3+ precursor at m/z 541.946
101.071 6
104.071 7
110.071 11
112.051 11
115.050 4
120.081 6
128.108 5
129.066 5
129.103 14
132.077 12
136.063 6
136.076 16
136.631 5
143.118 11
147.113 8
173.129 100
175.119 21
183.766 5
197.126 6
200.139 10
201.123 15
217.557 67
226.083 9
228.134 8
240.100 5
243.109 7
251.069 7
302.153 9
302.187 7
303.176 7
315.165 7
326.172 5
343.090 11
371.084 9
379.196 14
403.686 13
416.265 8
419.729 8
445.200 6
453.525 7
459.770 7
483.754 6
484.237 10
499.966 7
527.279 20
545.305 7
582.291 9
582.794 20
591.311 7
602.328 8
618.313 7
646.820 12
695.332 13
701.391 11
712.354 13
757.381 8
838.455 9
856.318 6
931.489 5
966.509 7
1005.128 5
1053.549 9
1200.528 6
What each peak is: 175.119 [y1 +R], 303.176 [y2 +Q], 416.265 [y3 +L], 602.328 [y4 +E(cam)], 701.391 [y5 +V], 838.455 [y6 +H], 419.729 [y6²⁺], 966.509 [y8 +GA], 483.754 [y8²⁺], 1053.549 [y9 +S], 527.279 [y9²⁺], 591.311 [y10²⁺ +Q], 712.354 [y12²⁺ +NQ], 201.123 [b2 +SI], 315.165 [b3 +N], 582.291 [y10-H2O²⁺], 582.794 [y10-NH3²⁺], 646.820 [y11-NH3²⁺], 173.129 [a2], 129.066 [internal-GA], 200.139 [internal-IN-CO], 228.134 [internal-IN], 243.109 [internal-NQ], 101.071 [Imm-Q], 110.071 [Imm-H]
Hits:
- SINQQSGAHVE(cam)LQR (0.60)
- SINQQSGAH(cam)VELQR (0.15)
Precursor neutral mass: 1622.816 Da

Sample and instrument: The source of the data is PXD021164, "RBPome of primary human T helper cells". Sample: Homo sapiens. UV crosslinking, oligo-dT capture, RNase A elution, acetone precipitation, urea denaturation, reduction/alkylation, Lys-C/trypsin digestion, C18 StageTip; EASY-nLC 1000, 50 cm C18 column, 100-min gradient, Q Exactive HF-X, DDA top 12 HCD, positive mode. Experimental condition: material: induced regulatory CD4+ T cells; treatment: UV crosslinking; extract: oligo-dT RNA interactome capture eluate, RNase treated. Digestion of the proteins employed trypsin. Ion dissociation was performed by HCD.